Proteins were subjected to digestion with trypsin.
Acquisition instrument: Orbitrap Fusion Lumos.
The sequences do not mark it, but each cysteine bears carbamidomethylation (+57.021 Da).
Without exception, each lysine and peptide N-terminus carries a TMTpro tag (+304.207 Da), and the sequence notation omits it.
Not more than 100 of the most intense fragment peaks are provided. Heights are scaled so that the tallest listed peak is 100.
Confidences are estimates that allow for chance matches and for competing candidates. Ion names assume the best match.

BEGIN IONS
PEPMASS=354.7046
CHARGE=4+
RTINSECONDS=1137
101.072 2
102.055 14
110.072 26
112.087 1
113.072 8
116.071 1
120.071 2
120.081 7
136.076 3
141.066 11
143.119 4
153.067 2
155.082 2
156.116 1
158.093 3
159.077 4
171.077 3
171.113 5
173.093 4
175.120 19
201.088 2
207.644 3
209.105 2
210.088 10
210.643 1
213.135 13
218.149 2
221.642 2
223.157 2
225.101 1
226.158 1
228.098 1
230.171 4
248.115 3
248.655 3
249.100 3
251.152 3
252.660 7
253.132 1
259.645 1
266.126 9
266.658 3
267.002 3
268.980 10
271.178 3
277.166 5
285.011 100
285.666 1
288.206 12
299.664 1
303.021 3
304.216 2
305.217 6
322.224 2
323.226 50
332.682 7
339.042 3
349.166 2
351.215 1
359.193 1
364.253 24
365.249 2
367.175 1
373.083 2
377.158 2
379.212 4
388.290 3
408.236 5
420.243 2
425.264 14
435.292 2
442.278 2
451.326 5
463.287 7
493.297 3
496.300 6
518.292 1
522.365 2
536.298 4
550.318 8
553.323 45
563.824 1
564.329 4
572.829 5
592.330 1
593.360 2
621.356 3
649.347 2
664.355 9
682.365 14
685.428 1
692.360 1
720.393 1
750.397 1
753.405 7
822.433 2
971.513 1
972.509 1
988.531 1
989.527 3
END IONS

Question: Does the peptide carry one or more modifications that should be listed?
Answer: No, none.

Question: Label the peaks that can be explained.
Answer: 102.055 = immonium E, 110.072 = immonium H, 112.087 = immonium R-17, 158.093 = y_1-17, 175.120 = y_1, 213.135 = y_3(2+), 248.655 = y_4(2+), 266.126 = int GAH, 271.178 = y_2-17, 277.166 = y_5(2+), 288.206 = y_2, 305.217 = whole tag, 332.682 = y_6-18(2+), 379.212 = int GAHL, 408.236 = y_3-17, 425.264 = y_3, 496.300 = y_4, 536.298 = y_5-17, 553.323 = y_5, 664.355 = y_6-18, 682.365 = y_6, 753.405 = y_7, 822.433 = y_8-18

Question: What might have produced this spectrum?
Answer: LGTSAEGAHLR (prob. 0.99)

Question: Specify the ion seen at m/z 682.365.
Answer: Assignment for m/z 682.365: y_6, i.e. the last 6 residues (EGAHLR), charge 1+.

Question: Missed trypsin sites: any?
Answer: Zero.

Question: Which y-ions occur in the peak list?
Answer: y1, y2, y3, y4, y5, y6 and y7.